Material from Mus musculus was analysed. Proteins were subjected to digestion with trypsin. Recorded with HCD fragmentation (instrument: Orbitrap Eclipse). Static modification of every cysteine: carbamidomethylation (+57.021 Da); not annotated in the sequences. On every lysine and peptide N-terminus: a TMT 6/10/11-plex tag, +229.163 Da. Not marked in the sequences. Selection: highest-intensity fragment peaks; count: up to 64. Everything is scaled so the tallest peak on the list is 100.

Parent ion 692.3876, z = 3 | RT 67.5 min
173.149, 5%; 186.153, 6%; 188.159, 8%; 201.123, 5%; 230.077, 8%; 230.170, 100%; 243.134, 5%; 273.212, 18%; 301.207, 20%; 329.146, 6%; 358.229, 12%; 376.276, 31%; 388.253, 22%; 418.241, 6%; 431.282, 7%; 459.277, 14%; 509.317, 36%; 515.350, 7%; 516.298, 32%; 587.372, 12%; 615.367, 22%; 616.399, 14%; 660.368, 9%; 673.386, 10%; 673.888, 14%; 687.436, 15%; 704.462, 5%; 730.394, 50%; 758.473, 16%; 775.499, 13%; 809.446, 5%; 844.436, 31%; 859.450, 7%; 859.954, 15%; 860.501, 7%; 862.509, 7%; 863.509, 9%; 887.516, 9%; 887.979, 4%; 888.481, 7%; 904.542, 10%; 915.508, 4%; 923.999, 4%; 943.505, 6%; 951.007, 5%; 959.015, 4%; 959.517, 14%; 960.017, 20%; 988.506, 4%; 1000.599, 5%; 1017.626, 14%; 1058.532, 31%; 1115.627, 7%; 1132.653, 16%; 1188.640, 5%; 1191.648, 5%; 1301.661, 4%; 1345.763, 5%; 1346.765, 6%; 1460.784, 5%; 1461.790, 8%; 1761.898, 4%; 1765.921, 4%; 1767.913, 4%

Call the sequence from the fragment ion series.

The precursor, m/z 692.3876 with charge state 3+, has neutral mass 2074.141 Da.

Stepping through the y ions from the C-terminus, beginning from water plus a proton (19.018):
y1 376.276: +357.258 = K(+229.16)
y? 704.462: +328.186 = a gap, not read here
y? 775.499: +71.037 = A
y? 904.542: +129.043 = E
y? 1017.626: +113.084 = L/I
y? 1132.653: +115.027 = D
y? 1345.763: +213.110 = possibly G + R, or N + V (order not shown)
y? 1460.784: +115.021 = D
The gap from the last y ion to the whole peptide (MH+) is 614.36, which corresponds to a gap, not read here

b ions, from the N-terminus, starting at a proton (1.007):
b1 301.207: +300.200 = A with the terminal +229.16
b2 358.229: +57.022 = G
b3 459.277: +101.048 = T
b4 516.298: +57.021 = G
b5 615.367: +99.069 = V
b6 730.394: +115.027 = D
b7 844.436: +114.042 = N
b8 943.505: +99.069 = V
b9 1058.532: +115.027 = D

That gives AGTGVDNVDLEA[328.186]K; these steps do not settle the rest. Mass does not tell L from I, so L stands for either.

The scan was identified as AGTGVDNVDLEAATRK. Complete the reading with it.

328.186 = ATR (calculated 328.186)
Calculated mass 2074.142 Da; observed 2074.141 Da.

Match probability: 0.99
Annotated peaks: 376.276: y1 | 704.462: y4 | 775.499: y5 | 388.253: y5^2+ | 904.542: y6 | 1017.626: y7 | 509.317: y7^2+ | 1132.653: y8 | 1345.763: y10 | 673.386: y10^2+ | 1460.784: y11 | 887.979: y15^2+ | 301.207: b1 | 358.229: b2 | 459.277: b3 | 516.298: b4 | 615.367: b5 | 730.394: b6 | 844.436: b7 | 943.505: b8 | 1058.532: b9 | 515.350: y2-17 | 616.399: y3-17 | 687.436: y4-17 | 758.473: y5-17 | 887.516: y6-17 | 1000.599: y7-17 | 1115.627: y8-17 | 273.212: a1 | 431.282: a3 | 587.372: a5 | 915.508: a8 | 230.077: internal-DN | 243.134: internal-LE | 329.146: internal-VDN | 230.170: cleaved tag | 673.888: y10^2+ 13C | 888.481: y15^2+ 13C | 1346.765: y10 13C | 1461.790: y11 13C